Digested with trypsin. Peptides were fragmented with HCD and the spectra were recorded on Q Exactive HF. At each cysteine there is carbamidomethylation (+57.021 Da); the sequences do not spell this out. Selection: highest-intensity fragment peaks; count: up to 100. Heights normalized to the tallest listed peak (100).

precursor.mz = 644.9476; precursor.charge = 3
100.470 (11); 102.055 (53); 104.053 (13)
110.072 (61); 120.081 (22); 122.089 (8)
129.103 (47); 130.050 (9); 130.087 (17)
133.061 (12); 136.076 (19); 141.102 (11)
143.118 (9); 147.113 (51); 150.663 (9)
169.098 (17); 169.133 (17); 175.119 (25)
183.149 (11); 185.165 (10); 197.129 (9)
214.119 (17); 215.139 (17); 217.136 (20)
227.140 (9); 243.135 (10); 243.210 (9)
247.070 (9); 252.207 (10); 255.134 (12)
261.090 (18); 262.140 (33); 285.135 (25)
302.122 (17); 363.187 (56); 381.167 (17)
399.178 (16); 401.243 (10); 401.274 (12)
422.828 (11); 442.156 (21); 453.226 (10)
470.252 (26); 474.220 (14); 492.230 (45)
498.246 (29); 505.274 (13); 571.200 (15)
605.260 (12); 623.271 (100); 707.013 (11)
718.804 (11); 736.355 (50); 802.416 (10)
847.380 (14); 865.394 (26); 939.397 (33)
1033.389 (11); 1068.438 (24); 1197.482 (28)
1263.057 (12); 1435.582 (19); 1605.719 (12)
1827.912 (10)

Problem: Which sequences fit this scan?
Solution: VNFHPNDDEELMETDK
Probability correct: 99%

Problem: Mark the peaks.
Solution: 147.113: y1, 262.140: y2, 363.187: y3, 492.230: y4, 623.271: y5, 736.355: y6, 865.394: y7, 1435.582: y12, 214.119: b2, 498.246: b4, 939.397: b8, 1068.438: b9, 1197.482: b10, 129.103: y1-H2O, 130.087: y1-NH3, 474.220: y4-H2O, 605.260: y5-H2O, 847.380: y7-H2O, 470.252: a4, 215.139: internal EL-CO, 243.135: internal EL, 261.090: internal ME, 285.135: internal FH, 399.178: internal NFH, 442.156: internal PNDD, 571.200: internal PNDDE, 102.055: E immonium, 104.053: M immonium, 110.072: H immonium, 120.081: F immonium

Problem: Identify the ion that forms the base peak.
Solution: m/z 623.271: y5, the last 5 residues (METDK), charge 1+.

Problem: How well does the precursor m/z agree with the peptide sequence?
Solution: The calculated m/z comes out at 644.9475, for an error of +0.1 ppm.

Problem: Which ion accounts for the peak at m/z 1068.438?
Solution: Ion b9 is the peak at m/z 1068.438: the first 9 residues (VNFHPNDDE), charge 1+.